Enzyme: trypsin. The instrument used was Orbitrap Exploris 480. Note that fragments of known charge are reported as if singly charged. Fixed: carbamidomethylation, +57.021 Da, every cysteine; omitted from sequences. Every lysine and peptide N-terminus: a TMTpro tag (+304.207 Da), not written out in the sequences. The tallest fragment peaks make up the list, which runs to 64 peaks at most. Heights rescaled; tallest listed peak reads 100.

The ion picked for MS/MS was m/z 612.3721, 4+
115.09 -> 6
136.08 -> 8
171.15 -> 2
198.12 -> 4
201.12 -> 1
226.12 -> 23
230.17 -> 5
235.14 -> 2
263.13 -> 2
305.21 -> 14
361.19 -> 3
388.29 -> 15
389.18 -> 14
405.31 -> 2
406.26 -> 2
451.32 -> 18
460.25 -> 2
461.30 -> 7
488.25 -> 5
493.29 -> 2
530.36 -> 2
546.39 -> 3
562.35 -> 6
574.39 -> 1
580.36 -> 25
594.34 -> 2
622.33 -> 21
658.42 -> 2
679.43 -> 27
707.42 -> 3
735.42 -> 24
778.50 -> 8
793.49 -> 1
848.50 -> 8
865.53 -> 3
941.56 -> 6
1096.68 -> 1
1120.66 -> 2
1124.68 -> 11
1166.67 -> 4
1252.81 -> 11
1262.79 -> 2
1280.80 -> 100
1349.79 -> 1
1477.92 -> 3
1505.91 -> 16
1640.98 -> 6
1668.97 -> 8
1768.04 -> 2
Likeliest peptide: TSEIIKPQYVVEK, probability 0.99
PTMs: only the fixed ones | Molecular formula: C94[13C]21H191N19[15N]6O31 | Intensity explained: 85% | Cleavages seen: 11 of 12 | Precursor neutral mass: 2445.459 Da
Ion assignments: immonium Y = 136.08 | int PQ-CO = 198.12 | int PQ = 226.12 | cleaved tag = 305.21 | int PQY = 389.18 | b1 = 406.26 | y1 = 451.32 | int PQYV = 488.25 | b2 = 493.29 | int KP = 530.36 | int IK = 546.39 | y2-H2O = 562.35 | y2 = 580.36 | a3 = 594.34 | b3 = 622.33 | int KPQ = 658.42 | y3 = 679.43 | a4 = 707.42 | b4 = 735.42 | y4 = 778.50 | b5 = 848.50 | y5 = 941.56 | y7 = 1166.67 | a6 = 1252.81 | b6-H2O = 1262.79 | b6 = 1280.80 | a8 = 1477.92 | b8 = 1505.91 | a9 = 1640.98 | b9 = 1668.97 | b10 = 1768.04